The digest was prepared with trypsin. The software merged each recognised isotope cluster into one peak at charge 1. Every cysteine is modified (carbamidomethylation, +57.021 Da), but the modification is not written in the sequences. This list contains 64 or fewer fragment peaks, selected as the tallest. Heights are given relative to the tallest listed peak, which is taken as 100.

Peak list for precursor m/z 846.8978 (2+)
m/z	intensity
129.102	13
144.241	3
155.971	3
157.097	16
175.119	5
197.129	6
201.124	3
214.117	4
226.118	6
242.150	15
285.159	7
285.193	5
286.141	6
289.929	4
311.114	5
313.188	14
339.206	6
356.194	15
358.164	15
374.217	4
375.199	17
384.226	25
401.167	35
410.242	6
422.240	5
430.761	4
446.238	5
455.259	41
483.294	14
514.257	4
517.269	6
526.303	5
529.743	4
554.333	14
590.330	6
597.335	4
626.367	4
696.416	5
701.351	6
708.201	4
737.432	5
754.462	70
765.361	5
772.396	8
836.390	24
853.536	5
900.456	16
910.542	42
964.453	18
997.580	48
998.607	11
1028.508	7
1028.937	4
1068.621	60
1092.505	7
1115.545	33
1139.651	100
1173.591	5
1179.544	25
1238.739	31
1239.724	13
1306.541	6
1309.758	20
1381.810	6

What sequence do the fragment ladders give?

For the precursor at m/z 846.8978 in charge state 2+, the neutral mass is 1691.781 Da.

In the y series, reading runs from the C-terminus and begins at water plus a proton (19.018):
y1 175.119: +156.101 = R
y3 375.199: +200.080 = a gap that fits A + E (order open)
y4 446.238: +71.039 = A
y5 517.269: +71.031 = A
y7 765.361: +248.092 = a gap that fits M(+15.99) + T (order open)
y8 836.390: +71.029 = A
y9 964.453: +128.063 = Q
y10 1092.505: +128.052 = Q
y11 1179.544: +87.039 = S
Step from the last y ion to MH+: 513.24 = a gap (residues unknown)

b series (read from the N-terminus; start 1.007, a proton):
b? 157.097: +156.090 = a gap that fits R, or G + V (order open)
b? 286.141: +129.044 = E
b? 401.167: +115.026 = D
b? 514.257: +113.090 = L/I

Partial sequence: (156.090 Da)EDLSQQA(248.092 Da)AA(200.080 Da)R. Each L may be isoleucine.

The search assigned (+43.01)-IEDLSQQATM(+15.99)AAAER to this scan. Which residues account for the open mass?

156.090 Da is (+43.01)-I, whose residues add up to 156.090.
248.092 Da is TM(+15.99), whose residues add up to 248.083.
200.080 Da is AE, whose residues add up to 200.080.
Calculated mass 1691.778 Da; observed 1691.781 Da.

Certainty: strong, 90%
Annotated peaks:
| m/z | ion |
|---|---|
| 401.167 | b3 |
| 1115.545 | y11-CH4SO |
| 1179.544 | y11 |
| 836.390 | y8 |
| 964.453 | y9 |
| 375.199 | y3 |
| 157.097 | b1 |
| 900.456 | y9-CH4SO |
| 129.102 | a1 |
| 772.396 | y8-CH4SO |
| 1092.505 | y10 |
| 1028.508 | y10-CH4SO |
| 517.269 | y5 |
| 286.141 | b2 |
| 446.238 | y4 |
| 765.361 | y7 |
| 175.119 | y1 |
| 514.257 | b4 |